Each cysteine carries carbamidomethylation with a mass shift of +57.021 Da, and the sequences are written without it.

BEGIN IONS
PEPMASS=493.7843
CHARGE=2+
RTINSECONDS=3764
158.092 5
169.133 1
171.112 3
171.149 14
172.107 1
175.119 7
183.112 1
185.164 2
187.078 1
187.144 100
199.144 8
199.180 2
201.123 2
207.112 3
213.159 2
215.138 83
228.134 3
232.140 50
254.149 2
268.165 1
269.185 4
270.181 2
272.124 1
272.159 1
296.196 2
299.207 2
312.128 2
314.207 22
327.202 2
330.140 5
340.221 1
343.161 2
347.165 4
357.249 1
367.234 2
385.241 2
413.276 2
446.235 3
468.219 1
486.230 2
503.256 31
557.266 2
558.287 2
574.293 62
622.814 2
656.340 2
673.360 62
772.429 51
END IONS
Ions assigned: 175.119: y_1+, 232.140: y_2+, 347.165: y_3+, 446.235: y_4+, 503.256: y_5+, 574.293: y_6+, 673.360: y_7+, 772.429: y_8+, 215.138: b_2+, 314.207: b_3+, 413.276: b_4+, 158.092: y_1-NH3+, 330.140: y_3-NH3+, 486.230: y_5-NH3+, 557.266: y_6-NH3+, 656.340: y_7-NH3+, 296.196: b_3-H2O+, 187.144: a_2+, 171.112: int. VA, 171.149: int. VV-CO, 185.164: int. LV-CO, 199.144: int. VV, 213.159: int. LV, 228.134: int. VAG, 270.181: int. VVA, 272.124: int. GVD, 327.202: int. VVAG, 343.161: int. AGVD
First choice: TLVVAGVDGR [99%]
PTMs: none
Chemical formula: C42H75N13O14
Monoisotopic mass: 985.5556 Da
Bond coverage: 8 of 9
From protein: Multidrug resistance efflux pump, putative (SPO0645, Q5LVQ5)
Species: Ruegeria pomeroyi
Order taken from the database: T1-L2

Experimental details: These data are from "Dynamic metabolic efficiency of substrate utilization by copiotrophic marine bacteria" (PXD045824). Species in the dataset: Alteromonas macleodii and Ruegeria pomeroyi DSS-3. The sample: strain: DSS-3; material: cells; medium: acetate. Proteolysis was carried out with trypsin. The experiment used Orbitrap Fusion as its mass spectrometer.